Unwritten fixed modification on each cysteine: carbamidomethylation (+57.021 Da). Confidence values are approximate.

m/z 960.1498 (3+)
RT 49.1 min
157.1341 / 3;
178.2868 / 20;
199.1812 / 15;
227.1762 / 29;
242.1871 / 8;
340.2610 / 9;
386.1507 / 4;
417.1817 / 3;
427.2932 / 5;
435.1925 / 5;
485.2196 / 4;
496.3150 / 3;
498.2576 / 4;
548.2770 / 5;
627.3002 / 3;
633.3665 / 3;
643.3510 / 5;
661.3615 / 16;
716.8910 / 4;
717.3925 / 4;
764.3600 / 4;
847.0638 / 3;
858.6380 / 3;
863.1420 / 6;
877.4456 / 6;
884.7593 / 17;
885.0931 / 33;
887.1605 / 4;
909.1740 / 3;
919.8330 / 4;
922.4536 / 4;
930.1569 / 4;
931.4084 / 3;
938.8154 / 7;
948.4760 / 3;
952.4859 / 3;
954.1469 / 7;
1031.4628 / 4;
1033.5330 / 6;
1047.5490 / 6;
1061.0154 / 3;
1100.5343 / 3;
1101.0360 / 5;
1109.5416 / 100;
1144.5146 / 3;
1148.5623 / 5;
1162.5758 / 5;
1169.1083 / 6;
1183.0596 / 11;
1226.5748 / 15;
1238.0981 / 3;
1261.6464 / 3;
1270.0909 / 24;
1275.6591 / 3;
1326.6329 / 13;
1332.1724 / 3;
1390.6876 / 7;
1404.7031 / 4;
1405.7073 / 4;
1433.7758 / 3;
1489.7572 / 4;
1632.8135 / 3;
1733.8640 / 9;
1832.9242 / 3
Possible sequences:
  ILLSSM[+15.9949]PGCAVTE[+14.0157]VEIDGVLHEYSTK | highly likely, 85%
Mods: oxidation on M6 and methylation on E13
Mass error: +4.7 ppm
Share of listed intensity explained: 77%
Cleavages seen: 20 of 25
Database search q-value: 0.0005
Protein match: DNA-directed RNA polymerase subunit alpha (rpoA, P0A7Z6)
Protein positions: 46-71
Labelled peaks: 199.1812 a2; 227.1762 b2; 340.2610 b3; 386.1507 internal-PGCA; 427.2932 b4; 435.1925 internal-LSSM[+15.9949]; 485.2196 internal-PGCAV; 496.3150 b5-H2O; 498.2576 y4; 627.3002 y5; 633.3665 a6; 643.3510 b6-H2O; 661.3615 b6; 764.3600 y6; 847.0638 y23+++; 877.4456 y7; 884.7593 y24+++; 885.0931 y24+++ 13C; 922.4536 y25+++; 938.8154 prec-CH4SO+++; 952.4859 y17++; 954.1469 prec-H2O+++; 1033.5330 y9; 1061.0154 y19++; 1100.5343 y20-H2O++; 1101.0360 y20-NH3++; 1109.5416 y20++; 1148.5623 y10; 1183.0596 y21++; 1226.5748 y22++; 1238.0981 y23-CH4SO++; 1261.6464 y11; 1270.0909 y23++; 1326.6329 y24++; 1390.6876 y12; 1489.7572 y13; 1632.8135 y14; 1733.8640 y15; 1832.9242 y16

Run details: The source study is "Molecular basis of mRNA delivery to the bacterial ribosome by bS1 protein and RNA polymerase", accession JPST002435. The sample was obtained from Escherichia coli. Sample details: fraction: peptide SEC fraction 6. Cleavage enzyme: trypsin. Instrument: Orbitrap Fusion Lumos; fragmentation: HCD.